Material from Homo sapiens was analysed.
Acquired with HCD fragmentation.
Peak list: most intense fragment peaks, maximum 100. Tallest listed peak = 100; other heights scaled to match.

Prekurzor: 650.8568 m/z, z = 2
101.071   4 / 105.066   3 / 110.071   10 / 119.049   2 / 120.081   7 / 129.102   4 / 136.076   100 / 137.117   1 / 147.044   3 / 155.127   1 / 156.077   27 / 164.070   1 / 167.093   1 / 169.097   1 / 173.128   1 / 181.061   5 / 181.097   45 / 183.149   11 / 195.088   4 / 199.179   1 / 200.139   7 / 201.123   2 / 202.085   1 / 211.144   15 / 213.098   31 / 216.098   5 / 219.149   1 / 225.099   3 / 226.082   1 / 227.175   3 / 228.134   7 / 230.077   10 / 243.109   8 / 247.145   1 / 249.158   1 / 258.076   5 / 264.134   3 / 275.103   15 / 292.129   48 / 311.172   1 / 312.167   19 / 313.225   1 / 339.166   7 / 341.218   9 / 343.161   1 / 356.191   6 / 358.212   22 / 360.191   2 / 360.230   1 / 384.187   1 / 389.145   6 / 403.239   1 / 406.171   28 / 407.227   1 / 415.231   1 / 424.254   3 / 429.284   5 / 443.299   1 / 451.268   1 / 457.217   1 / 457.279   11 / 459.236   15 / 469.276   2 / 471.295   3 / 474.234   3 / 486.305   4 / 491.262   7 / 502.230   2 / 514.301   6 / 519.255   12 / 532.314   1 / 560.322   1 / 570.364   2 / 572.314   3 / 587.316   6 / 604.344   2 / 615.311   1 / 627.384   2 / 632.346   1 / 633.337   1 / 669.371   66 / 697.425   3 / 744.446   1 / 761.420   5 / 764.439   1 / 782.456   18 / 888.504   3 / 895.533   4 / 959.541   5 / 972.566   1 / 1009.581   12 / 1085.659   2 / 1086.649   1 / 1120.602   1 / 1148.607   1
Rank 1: YQNLLPLFVGH
Estimated confidence: very strong
Next best: none in contention
Modified residues: none
Chemical formula: C63H93N15O15
Protein: Large ribosomal subunit protein uL10m (MRPL10, Q7Z7H8)
Position in protein: 140-150
Precursor neutral mass: 1299.699 Da
Matched peaks:
mz,ion
101.071,imm(Q)
110.071,imm(H)
120.081,imm(F)
136.076,imm(Y)
156.077,y_1
183.149,int(LP-CO)
195.088,y_2-H2O
199.179,int(LL-CO)
200.139,int(NL-CO)
211.144,int(LP)
213.098,y_2
219.149,int(FV-CO)
227.175,int(LL)
228.134,int(NL)
243.109,int(QN)
247.145,int(FV)
264.134,a_2
275.103,b_2-NH3
292.129,b_2
312.167,y_3
341.218,int(NLL)
356.191,int(QNL)
358.212,int(PLF)
360.230,int(LFV)
389.145,b_3-NH3
406.171,b_3
457.279,int(PLFV)
459.236,y_4
469.276,int(QNLL)
471.295,int(LPLF)
491.262,a_4
502.230,b_4-NH3
514.301,int(PLFVG)
519.255,b_4
572.314,y_5
604.344,a_5
615.311,b_5-NH3
632.346,b_5
669.371,y_6
782.456,y_7
895.533,y_8
1009.581,y_9